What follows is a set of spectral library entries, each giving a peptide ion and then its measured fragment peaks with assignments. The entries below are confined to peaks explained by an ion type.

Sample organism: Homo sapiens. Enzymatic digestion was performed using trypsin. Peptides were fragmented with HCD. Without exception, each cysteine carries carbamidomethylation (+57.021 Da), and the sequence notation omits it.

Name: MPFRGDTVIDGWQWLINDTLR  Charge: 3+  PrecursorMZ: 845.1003
1503.728;133 "b(13)",
1375.670;72 "b(12)",
1189.559;318 "b(11)",
1158.632;273 "y(9)",
1141.620;67 "y(9)-NH3",
1132.552;181 "b(10)",
1030.574;741 "y(8)",
1017.528;190 "b(9)",
904.438;176 "b(8)",
752.361;75 "b(13)^2+",
731.409;514 "y(6)",
674.331;61 "int(PFRGDT)",
618.324;391 "y(5)",
595.289;54 "b(11)^2+",
389.251;89 "y(3)",
315.146;66 "int(WQ)",
300.174;43 "int(WL)",
288.204;63 "y(2)",
272.177;40 "int(WL-CO)",
244.110;39 "int(GW)",
228.137;40 "int(IN)",
216.115;42 "int(GW-CO)",
175.119;142 "y(1)",
159.092;1000 "imm. W",
120.081;192 "imm. F"
Est. probability: 99%

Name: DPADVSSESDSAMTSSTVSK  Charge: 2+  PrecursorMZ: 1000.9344
1503.646;292 "y(15)",
1485.638;86 "y(15)-H2O",
1416.611;147 "y(14)",
1329.576;106 "y(13)",
1200.537;213 "y(12)",
1113.510;112 "y(11)",
998.480;132 "y(10)",
911.443;58 "y(9)",
840.412;128 "y(8)",
801.318;32 "b(8)",
709.372;163 "y(7)",
654.274;35 "b(7)-H2O",
608.323;123 "y(6)",
585.250;91 "b(6)",
567.239;63 "b(6)-H2O",
521.291;139 "y(5)",
498.219;302 "b(5)",
470.223;200 "a(5)",
434.261;84 "y(4)",
399.150;1000 "b(4)",
383.193;51 "int(PADV)",
381.140;75 "b(4)-H2O",
371.157;36 "a(4)",
333.214;48 "y(3)",
302.135;34 "int(DVS)",
284.124;481 "b(3)",
266.113;77 "b(3)-H2O",
234.144;142 "y(2)",
216.134;40 "y(2)-H2O",
213.087;261 "b(2)",
187.108;44 "int(VS)",
185.092;184 "a(2)",
169.097;44 "int(PA)",
129.102;33 "y(1)-H2O"
Est. probability: 99%